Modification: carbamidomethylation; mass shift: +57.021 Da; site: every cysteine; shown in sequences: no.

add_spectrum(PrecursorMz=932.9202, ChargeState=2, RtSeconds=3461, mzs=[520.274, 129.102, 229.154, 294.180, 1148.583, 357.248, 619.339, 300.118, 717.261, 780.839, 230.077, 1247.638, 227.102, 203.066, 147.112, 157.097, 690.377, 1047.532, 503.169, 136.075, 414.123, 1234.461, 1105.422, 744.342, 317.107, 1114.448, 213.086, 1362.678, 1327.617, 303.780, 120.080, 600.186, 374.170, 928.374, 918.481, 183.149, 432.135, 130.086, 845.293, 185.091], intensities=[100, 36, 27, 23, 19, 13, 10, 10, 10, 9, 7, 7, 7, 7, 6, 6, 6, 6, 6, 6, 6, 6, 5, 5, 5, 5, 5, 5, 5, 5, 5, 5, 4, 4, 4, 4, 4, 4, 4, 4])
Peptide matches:
1. GGDSDADVTEDLAVPEFK, probability 99%
Molecular formula: C79H121N19O33 | Calculated monoisotopic mass: 1863.8374 Da | Mass error: -6.2 ppm | Share of listed intensity explained: 70% | Source protein: Cilia- and flagella-associated protein 74-like (LOC116290529, A0A6P8HAG3)
Ions assigned: {"147.112": "y1", "294.180": "y2", "520.274": "y4", "619.339": "y5", "690.377": "y6", "918.481": "y8", "1047.532": "y9", "1148.583": "y10", "1247.638": "y11", "1362.678": "y12", "230.077": "b3", "317.107": "b4", "432.135": "b5", "503.169": "b6", "717.261": "b8", "129.102": "y1-H2O", "130.086": "y1-NH3", "414.123": "b5-H2O", "600.186": "b7-H2O", "203.066": "int. DS", "227.102": "int. PE", "374.170": "int. PEF", "120.080": "Imm-F"}

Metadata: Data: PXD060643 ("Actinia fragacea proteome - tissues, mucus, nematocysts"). The sample originates from Actinia fragacea. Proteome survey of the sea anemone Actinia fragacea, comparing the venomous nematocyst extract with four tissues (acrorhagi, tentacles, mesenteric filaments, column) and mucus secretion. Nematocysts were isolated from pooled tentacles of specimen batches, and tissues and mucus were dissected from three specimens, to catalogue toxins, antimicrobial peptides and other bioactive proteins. Experimental condition: extract: SDT buffer protein extract, trypsin digest. Peptides were generated by digestion with trypsin. Acquired on Q Exactive HF with HCD.